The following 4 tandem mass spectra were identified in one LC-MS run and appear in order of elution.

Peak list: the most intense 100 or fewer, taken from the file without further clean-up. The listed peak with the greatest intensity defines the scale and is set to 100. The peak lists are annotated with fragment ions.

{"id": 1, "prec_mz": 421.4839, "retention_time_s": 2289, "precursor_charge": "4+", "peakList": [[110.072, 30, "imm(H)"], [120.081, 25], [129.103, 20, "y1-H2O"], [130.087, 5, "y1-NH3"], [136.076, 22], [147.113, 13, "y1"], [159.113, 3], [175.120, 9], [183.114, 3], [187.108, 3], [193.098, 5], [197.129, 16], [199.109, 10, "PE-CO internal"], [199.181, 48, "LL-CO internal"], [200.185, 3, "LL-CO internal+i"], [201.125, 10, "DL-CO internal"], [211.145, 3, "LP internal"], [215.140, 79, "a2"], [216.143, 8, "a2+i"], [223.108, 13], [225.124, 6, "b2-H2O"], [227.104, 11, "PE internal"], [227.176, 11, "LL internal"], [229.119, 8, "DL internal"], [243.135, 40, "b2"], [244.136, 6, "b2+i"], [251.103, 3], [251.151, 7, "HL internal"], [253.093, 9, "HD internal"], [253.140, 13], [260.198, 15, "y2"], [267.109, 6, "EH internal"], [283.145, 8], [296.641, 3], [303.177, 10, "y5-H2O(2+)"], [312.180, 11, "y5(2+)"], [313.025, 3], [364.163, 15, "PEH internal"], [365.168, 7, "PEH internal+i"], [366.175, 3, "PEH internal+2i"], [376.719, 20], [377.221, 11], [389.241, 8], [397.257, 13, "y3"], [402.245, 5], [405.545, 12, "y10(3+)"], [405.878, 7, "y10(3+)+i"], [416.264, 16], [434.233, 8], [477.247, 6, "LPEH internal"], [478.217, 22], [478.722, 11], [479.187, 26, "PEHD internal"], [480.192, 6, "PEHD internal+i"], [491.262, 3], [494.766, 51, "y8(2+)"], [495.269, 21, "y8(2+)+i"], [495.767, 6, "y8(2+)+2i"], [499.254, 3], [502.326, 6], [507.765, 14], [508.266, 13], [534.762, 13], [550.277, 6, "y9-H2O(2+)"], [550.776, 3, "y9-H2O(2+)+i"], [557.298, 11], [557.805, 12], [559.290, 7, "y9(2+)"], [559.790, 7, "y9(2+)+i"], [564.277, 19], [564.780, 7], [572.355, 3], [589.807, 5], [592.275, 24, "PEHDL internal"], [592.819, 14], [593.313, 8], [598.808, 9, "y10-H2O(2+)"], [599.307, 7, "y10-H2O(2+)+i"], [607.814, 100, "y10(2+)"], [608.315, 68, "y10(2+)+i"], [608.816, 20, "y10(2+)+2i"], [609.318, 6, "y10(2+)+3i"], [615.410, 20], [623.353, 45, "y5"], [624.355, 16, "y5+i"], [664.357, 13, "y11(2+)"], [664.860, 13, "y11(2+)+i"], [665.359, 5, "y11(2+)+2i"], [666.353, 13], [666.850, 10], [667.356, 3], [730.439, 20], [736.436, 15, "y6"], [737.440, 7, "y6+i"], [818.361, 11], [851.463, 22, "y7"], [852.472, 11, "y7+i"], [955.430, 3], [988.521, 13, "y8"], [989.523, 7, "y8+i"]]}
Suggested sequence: LELLPEHDLPEHLK (confidence 0.99)
Share of listed intensity explained: 69%
Order not fixed by the main ion series: L1-E2, P10-E11

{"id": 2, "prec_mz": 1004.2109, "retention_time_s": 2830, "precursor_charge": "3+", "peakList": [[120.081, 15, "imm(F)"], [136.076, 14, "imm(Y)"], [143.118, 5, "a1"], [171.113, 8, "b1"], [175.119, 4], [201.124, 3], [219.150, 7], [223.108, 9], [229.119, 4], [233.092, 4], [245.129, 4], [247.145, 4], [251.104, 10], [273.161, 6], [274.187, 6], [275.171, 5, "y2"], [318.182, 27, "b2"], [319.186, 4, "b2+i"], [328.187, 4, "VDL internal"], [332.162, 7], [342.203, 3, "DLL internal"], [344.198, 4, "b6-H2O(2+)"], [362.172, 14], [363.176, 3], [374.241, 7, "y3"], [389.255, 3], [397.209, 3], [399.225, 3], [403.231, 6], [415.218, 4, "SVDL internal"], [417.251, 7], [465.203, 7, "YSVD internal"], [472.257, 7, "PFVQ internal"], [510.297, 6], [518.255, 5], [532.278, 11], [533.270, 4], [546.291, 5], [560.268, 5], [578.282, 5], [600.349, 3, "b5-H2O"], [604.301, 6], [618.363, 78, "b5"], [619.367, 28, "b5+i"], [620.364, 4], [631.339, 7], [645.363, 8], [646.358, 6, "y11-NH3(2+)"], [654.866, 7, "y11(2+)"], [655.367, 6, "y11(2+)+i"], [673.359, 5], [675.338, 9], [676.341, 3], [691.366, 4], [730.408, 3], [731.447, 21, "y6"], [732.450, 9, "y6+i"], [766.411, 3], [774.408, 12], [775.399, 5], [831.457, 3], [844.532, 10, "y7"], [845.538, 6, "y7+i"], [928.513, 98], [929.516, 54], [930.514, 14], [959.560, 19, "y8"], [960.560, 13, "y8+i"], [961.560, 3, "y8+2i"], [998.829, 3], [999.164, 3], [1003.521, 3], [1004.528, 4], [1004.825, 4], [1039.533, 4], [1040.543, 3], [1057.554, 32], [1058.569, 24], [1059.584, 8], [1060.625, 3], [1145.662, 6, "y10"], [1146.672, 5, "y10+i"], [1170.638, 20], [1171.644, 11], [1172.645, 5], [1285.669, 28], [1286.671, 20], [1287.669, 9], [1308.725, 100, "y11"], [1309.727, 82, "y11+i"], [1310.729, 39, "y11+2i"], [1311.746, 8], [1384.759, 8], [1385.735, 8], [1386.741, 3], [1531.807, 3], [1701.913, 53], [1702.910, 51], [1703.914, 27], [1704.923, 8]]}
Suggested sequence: [Acetyl]-KFAKTSMALLFEHRYSVDLLPFVQK (confidence 0.98)
Share of listed intensity explained: 43%
Order not fixed by the main ion series: A3-T5, S6-R14, S16-V17, L20-F22, Q24-K25

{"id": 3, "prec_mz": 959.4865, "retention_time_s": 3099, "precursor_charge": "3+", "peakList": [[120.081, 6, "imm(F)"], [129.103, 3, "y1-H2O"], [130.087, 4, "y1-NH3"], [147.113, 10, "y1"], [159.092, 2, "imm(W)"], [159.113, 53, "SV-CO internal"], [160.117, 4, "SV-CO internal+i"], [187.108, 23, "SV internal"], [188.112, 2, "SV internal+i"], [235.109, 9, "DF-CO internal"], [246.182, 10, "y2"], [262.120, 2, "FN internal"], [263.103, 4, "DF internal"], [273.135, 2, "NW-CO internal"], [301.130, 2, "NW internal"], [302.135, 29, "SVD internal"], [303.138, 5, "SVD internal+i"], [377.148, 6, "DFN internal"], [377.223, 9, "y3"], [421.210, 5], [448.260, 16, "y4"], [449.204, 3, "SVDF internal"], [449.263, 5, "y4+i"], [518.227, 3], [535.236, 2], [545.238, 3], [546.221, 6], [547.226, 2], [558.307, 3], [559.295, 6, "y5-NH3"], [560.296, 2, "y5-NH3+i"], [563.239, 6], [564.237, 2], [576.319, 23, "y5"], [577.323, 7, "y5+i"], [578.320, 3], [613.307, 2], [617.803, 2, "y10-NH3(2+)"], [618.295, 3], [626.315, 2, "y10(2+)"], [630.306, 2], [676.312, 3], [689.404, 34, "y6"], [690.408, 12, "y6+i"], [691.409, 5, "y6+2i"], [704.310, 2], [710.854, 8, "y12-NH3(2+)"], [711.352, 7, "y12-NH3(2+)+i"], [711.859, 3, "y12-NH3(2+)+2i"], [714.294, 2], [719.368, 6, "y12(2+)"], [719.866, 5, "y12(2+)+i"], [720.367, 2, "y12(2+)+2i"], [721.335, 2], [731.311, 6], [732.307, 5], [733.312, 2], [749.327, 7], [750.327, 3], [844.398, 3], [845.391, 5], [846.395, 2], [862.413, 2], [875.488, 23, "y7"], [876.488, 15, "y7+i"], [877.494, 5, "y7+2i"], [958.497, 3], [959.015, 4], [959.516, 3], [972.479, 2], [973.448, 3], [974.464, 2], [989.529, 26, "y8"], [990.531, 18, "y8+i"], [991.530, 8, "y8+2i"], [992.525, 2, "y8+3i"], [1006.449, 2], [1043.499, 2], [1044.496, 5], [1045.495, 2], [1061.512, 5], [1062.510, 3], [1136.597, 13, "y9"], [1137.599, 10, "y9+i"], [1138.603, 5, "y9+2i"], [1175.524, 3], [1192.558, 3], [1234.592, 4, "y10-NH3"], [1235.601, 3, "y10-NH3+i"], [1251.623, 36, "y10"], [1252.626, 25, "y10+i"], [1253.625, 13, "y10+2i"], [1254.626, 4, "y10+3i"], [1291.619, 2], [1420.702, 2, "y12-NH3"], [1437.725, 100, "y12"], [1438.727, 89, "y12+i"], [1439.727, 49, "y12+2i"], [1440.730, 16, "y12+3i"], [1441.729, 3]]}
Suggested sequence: [Acetyl]-YSNDLFVAVLFKSVDFNWLQAMVK (confidence 0.90)
Share of listed intensity explained: 86%
Order not fixed by the main ion series: Y1-K12, S13-V14

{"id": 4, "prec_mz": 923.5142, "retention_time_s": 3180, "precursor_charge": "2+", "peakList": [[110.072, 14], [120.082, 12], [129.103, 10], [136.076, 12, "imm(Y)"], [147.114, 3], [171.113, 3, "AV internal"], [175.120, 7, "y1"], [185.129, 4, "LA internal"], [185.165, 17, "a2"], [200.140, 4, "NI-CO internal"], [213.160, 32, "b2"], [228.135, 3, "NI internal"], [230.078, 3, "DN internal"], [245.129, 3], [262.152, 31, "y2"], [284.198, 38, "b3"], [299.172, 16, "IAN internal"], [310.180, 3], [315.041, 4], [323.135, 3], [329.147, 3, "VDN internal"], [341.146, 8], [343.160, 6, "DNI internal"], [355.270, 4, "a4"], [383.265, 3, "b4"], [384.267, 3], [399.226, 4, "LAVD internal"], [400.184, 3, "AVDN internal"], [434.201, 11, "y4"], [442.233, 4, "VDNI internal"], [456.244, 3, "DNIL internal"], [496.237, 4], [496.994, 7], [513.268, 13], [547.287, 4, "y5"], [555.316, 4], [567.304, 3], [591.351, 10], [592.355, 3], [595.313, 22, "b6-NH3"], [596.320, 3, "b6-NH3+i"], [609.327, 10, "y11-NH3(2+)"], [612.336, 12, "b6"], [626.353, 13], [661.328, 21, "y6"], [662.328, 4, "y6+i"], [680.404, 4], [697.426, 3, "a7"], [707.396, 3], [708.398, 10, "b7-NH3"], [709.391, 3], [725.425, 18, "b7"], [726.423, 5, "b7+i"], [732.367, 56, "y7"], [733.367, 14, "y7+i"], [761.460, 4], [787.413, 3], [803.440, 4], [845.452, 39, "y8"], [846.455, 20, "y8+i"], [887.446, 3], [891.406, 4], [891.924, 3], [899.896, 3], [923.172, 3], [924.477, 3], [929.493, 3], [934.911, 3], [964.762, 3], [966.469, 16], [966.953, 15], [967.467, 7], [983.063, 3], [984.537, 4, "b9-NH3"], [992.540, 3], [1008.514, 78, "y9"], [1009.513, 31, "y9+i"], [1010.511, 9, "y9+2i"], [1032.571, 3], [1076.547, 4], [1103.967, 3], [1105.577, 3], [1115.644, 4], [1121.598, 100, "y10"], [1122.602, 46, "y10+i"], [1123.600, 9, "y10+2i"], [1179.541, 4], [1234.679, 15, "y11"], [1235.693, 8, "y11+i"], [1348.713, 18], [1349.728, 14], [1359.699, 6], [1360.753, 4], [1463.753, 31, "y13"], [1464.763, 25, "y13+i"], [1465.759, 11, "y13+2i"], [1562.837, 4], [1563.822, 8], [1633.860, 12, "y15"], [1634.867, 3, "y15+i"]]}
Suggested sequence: VLAVDNILYIANLGDSR (confidence 0.99)
Share of listed intensity explained: 74%
Order not fixed by the main ion series: V1-L2, D5-N6, G14-D15

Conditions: Sample origin: Homo sapiens. The peptide ions were fragmented by HCD.